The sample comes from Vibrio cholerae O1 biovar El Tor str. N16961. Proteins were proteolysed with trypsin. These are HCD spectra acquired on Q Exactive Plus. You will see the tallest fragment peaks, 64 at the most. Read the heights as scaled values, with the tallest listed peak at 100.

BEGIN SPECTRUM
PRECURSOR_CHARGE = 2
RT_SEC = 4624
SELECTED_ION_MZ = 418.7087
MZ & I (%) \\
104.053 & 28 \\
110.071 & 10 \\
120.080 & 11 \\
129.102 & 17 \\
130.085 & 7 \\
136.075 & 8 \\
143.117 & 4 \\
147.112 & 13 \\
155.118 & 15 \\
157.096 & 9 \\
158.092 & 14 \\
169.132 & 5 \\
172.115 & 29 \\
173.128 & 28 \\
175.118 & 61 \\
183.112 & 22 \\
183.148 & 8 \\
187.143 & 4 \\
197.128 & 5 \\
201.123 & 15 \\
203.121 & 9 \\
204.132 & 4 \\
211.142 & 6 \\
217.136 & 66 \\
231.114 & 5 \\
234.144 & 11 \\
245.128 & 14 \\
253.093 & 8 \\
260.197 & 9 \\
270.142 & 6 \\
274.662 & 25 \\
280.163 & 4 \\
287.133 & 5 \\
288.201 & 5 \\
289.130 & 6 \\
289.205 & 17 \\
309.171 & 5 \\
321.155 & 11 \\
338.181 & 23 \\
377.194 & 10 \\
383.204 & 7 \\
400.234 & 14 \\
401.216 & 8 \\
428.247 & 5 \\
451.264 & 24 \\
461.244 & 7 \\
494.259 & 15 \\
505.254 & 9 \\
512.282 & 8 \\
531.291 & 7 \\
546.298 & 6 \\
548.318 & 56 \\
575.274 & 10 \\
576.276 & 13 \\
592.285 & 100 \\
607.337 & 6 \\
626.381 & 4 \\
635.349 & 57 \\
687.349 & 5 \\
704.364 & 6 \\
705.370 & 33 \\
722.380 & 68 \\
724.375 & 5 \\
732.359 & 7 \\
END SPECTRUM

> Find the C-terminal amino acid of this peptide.
R, arginine.

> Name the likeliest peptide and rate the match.
MLSQAMR - near certain, 99%

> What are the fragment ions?
104.053 immonium M
158.092 y1-NH3
175.118 y1
217.136 a2
245.128 b2
287.133 int(SQA)
289.130 y2-NH3
377.194 y3
505.254 y4
592.285 y5
687.349 y6-H2O
705.370 y6

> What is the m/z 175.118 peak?
The ion observed at m/z 175.118 is y1. It represents the last residue (R), charge 1+.

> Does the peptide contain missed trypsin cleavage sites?
No missed sites.

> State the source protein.
Protein RecA (recA, P45383), residues 169 to 175.